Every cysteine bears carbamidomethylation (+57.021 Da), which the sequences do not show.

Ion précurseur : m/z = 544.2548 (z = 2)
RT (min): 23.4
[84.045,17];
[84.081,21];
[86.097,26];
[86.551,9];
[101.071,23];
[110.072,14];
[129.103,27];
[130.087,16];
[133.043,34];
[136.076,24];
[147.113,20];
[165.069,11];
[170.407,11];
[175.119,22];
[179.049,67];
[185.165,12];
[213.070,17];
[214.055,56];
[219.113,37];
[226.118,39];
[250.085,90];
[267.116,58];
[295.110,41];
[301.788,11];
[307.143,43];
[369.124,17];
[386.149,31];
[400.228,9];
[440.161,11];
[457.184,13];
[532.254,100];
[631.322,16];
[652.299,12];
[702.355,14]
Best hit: CPQAVPQCK
How sure: 0.99
Elemental formula: C44H74N14O14S2
Calculated mass: 1086.4950 Da
Mass error: +0.0 ppm
Bonds covered: 5 of 8
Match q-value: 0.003
From protein: Leucine-rich repeat, immunoglobulin-like domain and transmembrane domain-containing protein 2 (Lrit2, Q6PFC5)
Neutral mass: 1086.495 Da
Explained peaks:
mz,ion
84.045,Q-NH3 immonium
84.081,K-NH3 immonium
101.071,Q immonium
129.103,y1-H2O+
130.087,y1-NH3+
133.043,a1+
147.113,y1+
307.143,y2+
369.124,b3-NH3+
386.149,b3+
440.161,b4-NH3+
457.184,b4+
532.254,y4+
631.322,y5+
702.355,y6+

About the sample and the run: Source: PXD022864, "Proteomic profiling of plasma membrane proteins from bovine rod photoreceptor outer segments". Organisms in this study: Bos taurus and Mus musculus. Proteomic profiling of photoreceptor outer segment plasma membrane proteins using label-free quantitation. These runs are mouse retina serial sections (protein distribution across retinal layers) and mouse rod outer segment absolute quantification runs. Conditions of this sample: material: retina serial section; section number: 4. The digest was prepared with trypsin. Acquisition details: instrument Q Exactive HF, fragmentation HCD.